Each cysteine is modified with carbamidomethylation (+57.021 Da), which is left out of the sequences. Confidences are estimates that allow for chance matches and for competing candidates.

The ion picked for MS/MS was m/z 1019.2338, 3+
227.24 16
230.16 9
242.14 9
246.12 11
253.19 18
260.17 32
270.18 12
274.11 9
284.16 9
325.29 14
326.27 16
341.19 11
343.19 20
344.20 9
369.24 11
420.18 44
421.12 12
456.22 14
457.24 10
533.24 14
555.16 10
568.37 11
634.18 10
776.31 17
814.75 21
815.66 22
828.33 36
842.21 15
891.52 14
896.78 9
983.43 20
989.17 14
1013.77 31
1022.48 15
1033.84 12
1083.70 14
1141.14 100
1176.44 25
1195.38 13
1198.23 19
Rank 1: IRVPLGVVGMIYEARPNVTVDAATLCLK (prob. 99%)
Elemental formula: C136H231N37O38S2
Monoisotopic mass: 3054.6722 Da
Mass error: +2.4 ppm
Intensity explained: 49%
Bonds covered: 15 of 27
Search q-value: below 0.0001
Source protein: Gamma-glutamyl phosphate reductase (proA, P39821)
Protein's organism: Bacillus subtilis
Interpreted peaks:
ion	m/z
a2 or y2-H2O	242.14
b2-NH3	253.19
y2	260.17
b2	270.18
a3	341.19
b3	369.24
y3	420.18
y3 isotope	421.12
y4	533.24
b11^2	568.37
y5	634.18
y7	776.31
y15^2	814.75
b15^2	828.33
b9	891.52
y25^3	896.78
b18^2	983.43
b10	1022.48
b19^2	1033.84
b22^2	1176.44

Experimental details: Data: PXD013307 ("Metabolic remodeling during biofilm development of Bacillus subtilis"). Sample source (organism): Bacillus subtilis subsp. subtilis NCIB 3610 = ATCC 6051 = DSM 10. Protease for the digest: trypsin. Spectra were acquired by HCD fragmentation. Fragment tolerance: 0.5 m/z.